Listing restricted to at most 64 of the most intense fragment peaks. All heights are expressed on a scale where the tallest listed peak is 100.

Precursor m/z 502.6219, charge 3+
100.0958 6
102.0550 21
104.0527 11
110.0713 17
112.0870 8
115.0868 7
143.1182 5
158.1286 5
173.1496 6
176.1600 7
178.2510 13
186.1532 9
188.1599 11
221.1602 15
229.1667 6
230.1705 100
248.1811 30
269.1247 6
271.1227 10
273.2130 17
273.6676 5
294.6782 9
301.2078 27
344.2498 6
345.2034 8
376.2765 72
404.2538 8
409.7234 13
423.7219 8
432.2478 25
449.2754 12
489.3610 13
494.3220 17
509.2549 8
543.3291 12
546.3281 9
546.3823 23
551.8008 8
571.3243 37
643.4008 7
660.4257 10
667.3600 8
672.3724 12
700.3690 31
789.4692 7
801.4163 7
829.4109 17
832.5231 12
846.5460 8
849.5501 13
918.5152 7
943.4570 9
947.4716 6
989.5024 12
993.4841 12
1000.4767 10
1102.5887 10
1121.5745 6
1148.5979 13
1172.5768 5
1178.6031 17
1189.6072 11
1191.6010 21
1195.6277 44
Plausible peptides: {"(tmt)-AMREENGLK(tmt)": 0.99}
Chemical formula: C58[13C]8H114N16[15N]2O19S | Calculated monoisotopic mass: 1504.8437 Da | Mass error: +0.1 ppm | Share of listed intensity explained: 51% | Backbone bonds with an ion: 8 of 8 | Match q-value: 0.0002 | Source protein: Glutamine synthetase (GLUL, P15104) | Position in protein: 260-268 | Protein's organism: Homo sapiens
Annotation: 102.06 -> imm(E), 104.05 -> imm(M), 112.09 -> imm(R-NH3), 230.17 -> whole tag, 273.21 -> a1, 294.68 -> b3++, 301.21 -> b1, 376.28 -> y1, 404.25 -> a2, 423.72 -> b5++, 432.25 -> b2, 489.36 -> y2, 509.25 -> b7++, 546.38 -> y3, 571.32 -> b3-NH3, 643.40 -> y4-NH3, 660.43 -> y4, 700.37 -> b4-NH3, 789.47 -> y5, 829.41 -> b5-NH3, 918.52 -> y6, 943.46 -> b6-NH3, 1000.48 -> b7-NH3

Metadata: The origin of the sample is Homo sapiens. Sample details: material: secretome (cell culture supernatant). Proteins were subjected to digestion with trypsin. Measured on Q Exactive.